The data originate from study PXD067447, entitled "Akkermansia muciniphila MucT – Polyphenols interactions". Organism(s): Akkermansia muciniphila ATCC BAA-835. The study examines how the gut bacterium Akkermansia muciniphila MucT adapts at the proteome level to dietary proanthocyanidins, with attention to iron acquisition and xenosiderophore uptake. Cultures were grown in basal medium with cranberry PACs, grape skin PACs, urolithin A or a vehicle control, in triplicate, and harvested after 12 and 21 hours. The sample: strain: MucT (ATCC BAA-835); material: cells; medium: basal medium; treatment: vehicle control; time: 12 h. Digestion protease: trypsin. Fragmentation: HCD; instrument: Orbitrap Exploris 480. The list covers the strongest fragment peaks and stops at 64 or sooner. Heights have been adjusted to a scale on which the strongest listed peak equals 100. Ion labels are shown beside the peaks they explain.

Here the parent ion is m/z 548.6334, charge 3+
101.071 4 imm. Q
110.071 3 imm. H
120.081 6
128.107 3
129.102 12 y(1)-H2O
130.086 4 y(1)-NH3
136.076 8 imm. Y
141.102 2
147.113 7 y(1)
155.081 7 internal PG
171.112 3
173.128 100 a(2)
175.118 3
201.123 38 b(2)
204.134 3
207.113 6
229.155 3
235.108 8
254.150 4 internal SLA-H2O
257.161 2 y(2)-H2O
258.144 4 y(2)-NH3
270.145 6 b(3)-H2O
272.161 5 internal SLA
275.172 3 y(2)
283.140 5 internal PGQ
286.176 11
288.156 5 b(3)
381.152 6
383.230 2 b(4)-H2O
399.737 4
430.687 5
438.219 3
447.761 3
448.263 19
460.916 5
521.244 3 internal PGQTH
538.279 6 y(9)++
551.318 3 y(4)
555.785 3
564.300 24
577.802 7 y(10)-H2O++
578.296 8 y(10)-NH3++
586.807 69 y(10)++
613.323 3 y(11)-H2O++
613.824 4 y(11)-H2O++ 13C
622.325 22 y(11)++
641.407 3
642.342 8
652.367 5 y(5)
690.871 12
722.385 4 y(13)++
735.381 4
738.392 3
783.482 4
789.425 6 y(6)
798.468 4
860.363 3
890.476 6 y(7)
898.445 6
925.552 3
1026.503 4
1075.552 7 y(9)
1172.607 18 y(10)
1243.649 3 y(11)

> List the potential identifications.
SISLAPGQTHTLYQK (0.99)

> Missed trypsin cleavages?
No site was missed.